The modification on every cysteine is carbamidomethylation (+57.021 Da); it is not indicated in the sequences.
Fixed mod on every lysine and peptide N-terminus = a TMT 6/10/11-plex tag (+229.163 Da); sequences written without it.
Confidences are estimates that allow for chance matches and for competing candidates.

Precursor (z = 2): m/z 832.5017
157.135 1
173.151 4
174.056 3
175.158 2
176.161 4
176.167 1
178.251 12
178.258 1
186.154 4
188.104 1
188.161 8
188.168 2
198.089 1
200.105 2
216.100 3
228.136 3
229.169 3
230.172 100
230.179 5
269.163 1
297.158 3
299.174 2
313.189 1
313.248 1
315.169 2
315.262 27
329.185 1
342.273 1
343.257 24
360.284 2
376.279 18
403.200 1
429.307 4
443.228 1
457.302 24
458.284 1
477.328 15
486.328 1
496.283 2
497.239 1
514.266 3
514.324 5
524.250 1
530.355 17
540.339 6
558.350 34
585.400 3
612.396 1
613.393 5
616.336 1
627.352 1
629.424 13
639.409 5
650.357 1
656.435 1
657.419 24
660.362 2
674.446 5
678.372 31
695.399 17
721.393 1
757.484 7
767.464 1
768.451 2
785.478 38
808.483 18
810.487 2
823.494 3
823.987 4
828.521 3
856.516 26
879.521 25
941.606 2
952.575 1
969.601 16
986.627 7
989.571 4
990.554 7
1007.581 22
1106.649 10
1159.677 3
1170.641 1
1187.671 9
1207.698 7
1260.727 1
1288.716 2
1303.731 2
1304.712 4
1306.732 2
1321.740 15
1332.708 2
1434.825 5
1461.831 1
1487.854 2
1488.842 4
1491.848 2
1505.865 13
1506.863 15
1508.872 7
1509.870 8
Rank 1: INTVQALW[+31.9898]TK
Probability correct: 0.90
Modifications: dioxidation on W8
Elemental formula: C70[13C]8H128N16[15N]2O21
Monoisotopic mass: 1662.9711 Da
Precursor error: +10.7 ppm
Bonds covered: 9 of 9
Source protein: Chaperone protein HtpG (htpG, Q24VT7)
Location: 215-224
Organism: Desulfitobacterium hafniense
Neutral mass: 1662.989 Da
Order not shown by the fragments: none
Ion assignments:
- y1, 376.279
- y2, 477.328
- y3, 695.399
- y4, 808.483
- y5, 879.521
- y6, 1007.581
- y7, 1106.649
- y8, 1207.698
- y9, 1321.740
- b1, 343.257
- b2, 457.302
- b3, 558.350
- b4, 657.419
- b5, 785.478
- b6, 856.516
- b7, 969.601
- b8, 1187.671
- b9, 1288.716
- y3-NH3, 678.372
- y6-H2O, 989.571
- y6-NH3, 990.554
- y9-H2O, 1303.731
- y9-NH3, 1304.712
- b3-H2O, 540.339
- b4-H2O, 639.409
- b5-H2O, 767.464
- b5-NH3, 768.451
- b7-NH3, 952.575
- b8-NH3, 1170.641
- a1, 315.262
- a2, 429.307
- a3, 530.355
- a4, 629.424
- a5, 757.484
- a6, 828.521
- a7, 941.606
- a8, 1159.677
- a9, 1260.727
- parent-H2O²⁺, 823.494
- parent-NH3²⁺, 823.987
- int NT-CO, 188.104
- int NT-H2O, 198.089
- int QA, 200.105
- int NT, 216.100
- int VQ, 228.136
- int NTV-H2O, 297.158
- int VQA, 299.174
- int QAL, 313.189
- int NTV, 315.169
- int TVQ, 329.185
- int ALW[+31.9898], 403.200
- int NTVQ, 443.228
- whole tag, 230.172

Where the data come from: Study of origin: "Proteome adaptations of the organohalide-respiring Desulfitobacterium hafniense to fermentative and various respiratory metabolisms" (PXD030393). The sample comes from Desulfitobacterium hafniense DCB-2. Proteins were proteolysed with trypsin. Mass spectrometer Orbitrap Fusion Lumos, fragmentation HCD.